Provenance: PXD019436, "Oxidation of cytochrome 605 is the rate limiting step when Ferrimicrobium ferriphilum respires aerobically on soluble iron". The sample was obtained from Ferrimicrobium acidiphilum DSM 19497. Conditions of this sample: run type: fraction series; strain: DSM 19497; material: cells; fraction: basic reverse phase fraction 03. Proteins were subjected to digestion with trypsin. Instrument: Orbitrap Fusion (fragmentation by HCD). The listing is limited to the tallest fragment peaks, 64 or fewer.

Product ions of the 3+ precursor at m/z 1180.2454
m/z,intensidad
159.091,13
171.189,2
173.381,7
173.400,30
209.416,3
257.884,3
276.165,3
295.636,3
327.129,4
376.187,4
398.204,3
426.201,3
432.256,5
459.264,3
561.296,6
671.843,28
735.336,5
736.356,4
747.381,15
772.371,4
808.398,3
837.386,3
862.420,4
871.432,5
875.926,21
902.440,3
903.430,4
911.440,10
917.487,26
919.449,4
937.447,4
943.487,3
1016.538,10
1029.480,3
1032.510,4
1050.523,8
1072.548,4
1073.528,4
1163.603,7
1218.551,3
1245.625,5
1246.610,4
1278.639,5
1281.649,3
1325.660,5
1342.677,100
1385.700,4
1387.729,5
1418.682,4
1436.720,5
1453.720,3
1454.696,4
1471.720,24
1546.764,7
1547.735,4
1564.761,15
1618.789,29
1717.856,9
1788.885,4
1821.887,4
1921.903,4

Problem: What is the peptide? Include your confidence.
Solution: LFN(deam)MVETTILDGTQWAVFEPNDVGLWEGVTR (0.95)

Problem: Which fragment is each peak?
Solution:
y12: 1342.677
y14: 1618.789
y12++: 671.843
y8: 917.487
y13: 1471.720
y6: 747.381
b14: 1564.761
imm. W: 159.091
y9: 1016.538
y15: 1717.856
b9: 1050.523
b10: 1163.603
b14-H2O: 1546.764
y5: 561.296
y11: 1245.625
b11: 1278.639
b13: 1436.720
y12-NH3: 1325.660
y4: 432.256
b6: 735.336
internal PND: 327.129
b9-H2O: 1032.510
b13-H2O: 1418.682
b8: 937.447
y16: 1788.885
b3: 376.187
y13++: 736.356
b16: 1821.887
y13-NH3: 1454.696
b14-NH3: 1547.735
y13-H2O: 1453.720
internal PNDV: 426.201
y2: 276.165

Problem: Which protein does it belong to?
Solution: Phage tail sheath protein (FEAC_28460, A0A0D8FR14), residues 421 to 451.

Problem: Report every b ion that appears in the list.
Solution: b3, b6, b8, b9, b10, b11, b13, b14 and b16.